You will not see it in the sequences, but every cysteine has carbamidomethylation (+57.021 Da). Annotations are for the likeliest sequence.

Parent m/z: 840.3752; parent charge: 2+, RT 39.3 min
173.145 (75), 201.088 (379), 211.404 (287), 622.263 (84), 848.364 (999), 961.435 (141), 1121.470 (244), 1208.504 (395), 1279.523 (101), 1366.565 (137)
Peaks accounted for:
ion	m/z
y7	848.364
y10	1208.504
b2	201.088
y9	1121.470
y8	961.435
y12	1366.565
y11	1279.523
y5	622.263
Interpretation: AELSASCLPETECGR
Conf.: 99%
Mods: only the fixed ones | Error: +4.0 ppm | Backbone bonds with an ion: 8 of 14 | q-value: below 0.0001 | Source protein: Transcriptional regulator, TetR family (BruAb2_0116, Q579X0) | Location: 28-42 | Species: Brucella abortus

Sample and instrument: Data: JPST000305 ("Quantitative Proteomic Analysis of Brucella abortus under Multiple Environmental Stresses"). The sample was obtained from Brucella abortus. The sample: strain: 104-M; material: cells. The peptides result from digestion with trypsin. Acquisition was done on Q Exactive.